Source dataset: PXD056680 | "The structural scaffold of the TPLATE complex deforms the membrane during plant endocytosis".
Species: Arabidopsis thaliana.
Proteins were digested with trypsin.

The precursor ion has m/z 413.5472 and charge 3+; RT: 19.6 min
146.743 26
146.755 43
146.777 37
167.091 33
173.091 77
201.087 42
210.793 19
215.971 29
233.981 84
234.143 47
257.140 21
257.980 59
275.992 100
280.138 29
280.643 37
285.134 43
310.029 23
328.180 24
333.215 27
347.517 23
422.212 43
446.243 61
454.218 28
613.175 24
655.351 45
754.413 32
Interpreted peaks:
234.143 → y2
333.215 → y3
655.351 → y6
328.180 → y6(2+)
754.413 → y7
446.243 → y8(2+)
201.087 → b2
173.091 → a2
422.212 → internal-VGAH[Carbamidomethyl]
Plausible peptides:
  AEFHVGAH[Carbamidomethyl]VSK: medium
Measured neutral mass: 1237.620 Da